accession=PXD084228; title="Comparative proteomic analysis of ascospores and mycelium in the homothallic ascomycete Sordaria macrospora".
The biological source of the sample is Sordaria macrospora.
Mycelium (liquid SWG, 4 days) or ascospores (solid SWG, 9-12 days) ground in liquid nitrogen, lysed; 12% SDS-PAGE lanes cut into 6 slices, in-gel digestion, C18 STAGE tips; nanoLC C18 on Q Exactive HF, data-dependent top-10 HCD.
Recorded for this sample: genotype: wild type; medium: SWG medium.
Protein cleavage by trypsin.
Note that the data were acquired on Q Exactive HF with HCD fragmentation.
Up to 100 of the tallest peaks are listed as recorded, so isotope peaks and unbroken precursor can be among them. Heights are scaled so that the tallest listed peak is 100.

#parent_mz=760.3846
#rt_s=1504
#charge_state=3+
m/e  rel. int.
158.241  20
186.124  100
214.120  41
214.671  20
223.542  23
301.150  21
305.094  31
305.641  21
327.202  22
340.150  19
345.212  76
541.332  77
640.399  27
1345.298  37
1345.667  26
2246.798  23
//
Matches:
#1 NVSSTSQASTASASTTSAVPVPTK - weak, 60%
Observed mass: 2278.132 Da
Peak labels: y3 (345.212), y5 (541.332), y6 (640.399), b2 (214.120), b3 (301.150), y3-H2O (327.202), a2 (186.124)